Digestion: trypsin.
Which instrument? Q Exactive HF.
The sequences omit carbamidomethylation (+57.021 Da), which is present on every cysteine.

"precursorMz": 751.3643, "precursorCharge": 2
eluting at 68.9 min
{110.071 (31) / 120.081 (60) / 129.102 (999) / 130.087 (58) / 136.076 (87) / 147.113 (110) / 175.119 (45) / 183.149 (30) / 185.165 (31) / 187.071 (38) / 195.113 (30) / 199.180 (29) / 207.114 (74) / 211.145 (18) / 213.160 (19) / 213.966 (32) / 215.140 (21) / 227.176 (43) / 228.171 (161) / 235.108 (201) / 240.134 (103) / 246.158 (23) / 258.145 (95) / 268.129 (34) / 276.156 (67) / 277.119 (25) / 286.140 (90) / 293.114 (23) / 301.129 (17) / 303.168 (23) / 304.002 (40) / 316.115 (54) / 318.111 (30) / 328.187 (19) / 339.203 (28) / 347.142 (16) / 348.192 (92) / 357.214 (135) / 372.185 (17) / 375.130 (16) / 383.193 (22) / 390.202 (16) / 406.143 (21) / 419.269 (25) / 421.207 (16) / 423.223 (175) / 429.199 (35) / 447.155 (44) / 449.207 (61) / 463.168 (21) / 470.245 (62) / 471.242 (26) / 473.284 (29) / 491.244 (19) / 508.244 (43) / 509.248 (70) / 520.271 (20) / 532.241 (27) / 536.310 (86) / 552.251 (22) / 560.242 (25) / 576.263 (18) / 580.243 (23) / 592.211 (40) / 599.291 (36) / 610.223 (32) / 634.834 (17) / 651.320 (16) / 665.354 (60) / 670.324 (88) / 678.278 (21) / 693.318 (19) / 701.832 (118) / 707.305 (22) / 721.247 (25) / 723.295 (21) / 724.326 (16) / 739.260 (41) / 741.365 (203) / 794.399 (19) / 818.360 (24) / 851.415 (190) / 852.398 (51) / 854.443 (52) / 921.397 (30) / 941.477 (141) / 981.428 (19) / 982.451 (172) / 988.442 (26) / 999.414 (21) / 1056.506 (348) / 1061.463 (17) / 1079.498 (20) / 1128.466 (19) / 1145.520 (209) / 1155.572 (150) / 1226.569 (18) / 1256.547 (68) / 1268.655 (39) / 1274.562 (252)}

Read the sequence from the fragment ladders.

Since the precursor at m/z 751.3643 has charge 2+, its neutral mass is 1500.714 Da.

In the y series, reading runs from the C-terminus and begins at water plus a proton (19.018):
y1 147.113: +128.095 = K
y2 276.156: +129.043 = E
y3 423.223: +147.067 = F
y4 536.310: +113.087 = L/I
y5 665.354: +129.044 = E
y6 794.399: +129.045 = E
y7 851.415: +57.016 = G
y8 982.451: +131.036 = M
y9 1145.520: +163.069 = Y
y10 1274.562: +129.042 = E
Mass difference, last y ion to MH+: 227.16 = a gap that could be K + V

b ions, from the N-terminus, starting at a proton (1.007):
b2 228.171: +227.164 = a gap that could be K + V
b3 357.214: +129.043 = E
b4 520.271: +163.057 = Y
b5 651.320: +131.049 = M
b ion 1079.498: +428.178 = residues left unassigned
b ion 1226.569: +147.071 = F
MH+ minus water minus the last b ion: 257.14 = a gap that could be E + K, or R + T

Sequence with mass gaps: [227.164]EYMGEELFEK. Mass does not tell L from I, so L stands for either.

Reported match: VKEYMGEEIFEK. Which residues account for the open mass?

- VK: calculated 227.163, observed 227.164
The peptide's calculated mass is 1500.717 Da.

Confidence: very high
Peak annotations:
- 129.102: y1-H2O
- 1274.562: y10
- 1145.520: y9
- 851.415: y7
- 423.223: y3
- 982.451: y8
- 228.171: b2
- 357.214: b3
- 701.832: y11 2+
- 147.113: y1
- 258.145: y2-H2O
- 136.076: imm(Y)
- 536.310: y4
- 1256.547: y10-H2O
- 276.156: y2
- 665.354: y5
- 120.081: imm(F)
- 130.087: y1-NH3
- 316.115: internal GEE
- 447.155: internal MGEE
- 429.199: internal GEEI
- 318.111: internal MGE
- 339.203: b3-H2O
- 552.251: internal KEYM
- 1079.498: b9
- 520.271: b4
- 693.318: y11-NH3 2+
- 794.399: y6
- 211.145: b2-NH3
- 1226.569: b10
- 421.207: internal KEY
- 390.202: internal EIF
- 651.320: b5